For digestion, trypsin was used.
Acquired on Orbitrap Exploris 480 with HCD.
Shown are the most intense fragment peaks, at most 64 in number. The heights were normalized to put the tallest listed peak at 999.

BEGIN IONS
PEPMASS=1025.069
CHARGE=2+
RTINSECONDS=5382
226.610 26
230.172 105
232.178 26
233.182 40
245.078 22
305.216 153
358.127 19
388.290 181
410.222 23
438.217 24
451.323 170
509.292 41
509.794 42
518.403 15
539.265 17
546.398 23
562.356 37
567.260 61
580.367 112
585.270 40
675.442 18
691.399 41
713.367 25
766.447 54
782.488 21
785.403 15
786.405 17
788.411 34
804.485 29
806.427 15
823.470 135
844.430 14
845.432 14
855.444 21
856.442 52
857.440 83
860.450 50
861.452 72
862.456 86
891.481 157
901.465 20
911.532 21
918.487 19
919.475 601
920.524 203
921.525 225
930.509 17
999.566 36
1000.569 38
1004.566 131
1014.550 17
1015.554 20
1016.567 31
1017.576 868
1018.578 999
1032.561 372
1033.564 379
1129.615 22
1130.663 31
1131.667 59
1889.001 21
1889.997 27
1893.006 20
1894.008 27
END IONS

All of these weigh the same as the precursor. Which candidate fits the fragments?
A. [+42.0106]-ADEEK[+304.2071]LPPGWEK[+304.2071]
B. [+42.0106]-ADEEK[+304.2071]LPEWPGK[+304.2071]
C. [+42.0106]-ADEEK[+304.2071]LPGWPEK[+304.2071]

Candidate A: [+42.0106]-ADEEK[+304.2071]LPPGWEK[+304.2071]. In terms of matched b and y ions, the counts are 12 for A, 9 for B and 10 for C.

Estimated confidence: 99%
Fragment matches:
m/z 451.323: y1+
m/z 580.367: y2+
m/z 766.447: y3+
m/z 823.470: y4+
m/z 920.524: y5+
m/z 1017.576: y6+
m/z 509.292: y6++
m/z 1130.663: y7+
m/z 358.127: b3+
m/z 919.475: b5+
m/z 1032.561: b6+
m/z 1129.615: b7+
m/z 562.356: y2-H2O+
m/z 999.566: y6-H2O+
m/z 901.465: b5-H2O+
m/z 1014.550: b6-H2O+
m/z 891.481: a5+
m/z 1004.566: a6+
m/z 245.078: DE internal
m/z 438.217: PPGW internal
m/z 518.403: K[+304.2071]L-CO internal
m/z 546.398: K[+304.2071]L internal
m/z 567.260: PPGWE internal
m/z 675.442: EK[+304.2071]L internal
m/z 691.399: EEK[+304.2071] internal
m/z 804.485: EEK[+304.2071]L internal
m/z 806.427: DEEK[+304.2071] internal
m/z 305.216: intact tag
m/z 509.794: y6++ M+1
m/z 921.525: y5+ M+1
m/z 1000.569: y6-H2O+ M+1
m/z 1015.554: b6-H2O+ M+1
m/z 1018.578: y6+ M+1
m/z 1033.564: b6+ M+1